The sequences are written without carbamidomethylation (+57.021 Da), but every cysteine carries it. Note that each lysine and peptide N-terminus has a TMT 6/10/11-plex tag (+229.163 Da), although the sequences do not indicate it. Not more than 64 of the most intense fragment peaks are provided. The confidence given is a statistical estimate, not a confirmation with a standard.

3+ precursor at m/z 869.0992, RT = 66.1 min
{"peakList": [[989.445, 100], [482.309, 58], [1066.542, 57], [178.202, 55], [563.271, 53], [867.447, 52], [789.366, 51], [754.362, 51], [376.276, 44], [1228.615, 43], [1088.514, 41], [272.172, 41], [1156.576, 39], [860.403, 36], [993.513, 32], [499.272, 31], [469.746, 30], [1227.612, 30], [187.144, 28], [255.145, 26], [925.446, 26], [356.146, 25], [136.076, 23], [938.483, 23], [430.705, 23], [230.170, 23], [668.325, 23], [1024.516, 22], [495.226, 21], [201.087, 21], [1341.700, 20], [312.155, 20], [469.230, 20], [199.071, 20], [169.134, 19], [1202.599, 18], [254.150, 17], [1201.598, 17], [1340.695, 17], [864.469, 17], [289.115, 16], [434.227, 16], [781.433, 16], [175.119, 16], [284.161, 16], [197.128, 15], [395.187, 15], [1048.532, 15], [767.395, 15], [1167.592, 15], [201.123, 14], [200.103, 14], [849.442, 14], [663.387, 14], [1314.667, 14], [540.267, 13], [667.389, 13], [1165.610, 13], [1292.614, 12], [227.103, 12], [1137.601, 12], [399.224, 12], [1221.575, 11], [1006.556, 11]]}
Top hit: AM(ox)DPEAEVLLAYEM(ox)NGQPLPR (very strong)
Modifications: oxidation on M2 and oxidation on M14
Molecular formula: C110[13C]4H182N27[15N]O37S2
Theoretical neutral mass: 2604.2767 Da
Precursor mass error: -0.3 ppm
Matched intensity: 50%
Cleavages seen: 11 of 20
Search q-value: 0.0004
Protein: Sulfite oxidase, mitochondrial (Suox, Q8R086)
Species: Mus musculus
Observed mass: 2604.276 Da
Order not fixed by the main ion series: A1-D3, P4-E5, L10-M14, G16-Q17, P18-L19
Annotation: 175.119 [y1], 272.172 [y2], 482.309 [y4], 667.389 [y6], 781.433 [y7], 563.271 [b3], 789.366 [b5], 860.403 [b6], 989.445 [b7], 1088.514 [b8], 1201.598 [b9], 255.145 [y2-NH3], 864.469 [y8-CH4SO], 993.513 [y9-CH4SO], 1156.576 [y10-CH4SO], 1227.612 [y11-CH4SO], 1340.695 [y12-CH4SO], 499.272 [b3-CH4SO], 925.446 [b7-CH4SO], 1024.516 [b8-CH4SO], 1137.601 [b9-CH4SO], 136.076 [imm. Y], 230.170 [cleaved tag], 1202.599 [b9 isotope], 1228.615 [y11-CH4SO isotope], 1341.700 [y12-CH4SO isotope]

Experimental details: The sample analysed here came from Mus musculus. Sample conditions: run type: fraction series; material: liver; genotype: Hlcs floxed; time: 24 h fasted; tmt mix: eGFP-injected control and iCre-injected Hlcs liver knockout; fraction: 19. Cleaved with trypsin. The measurements used Orbitrap Fusion Lumos as the mass spectrometer and HCD for fragmentation.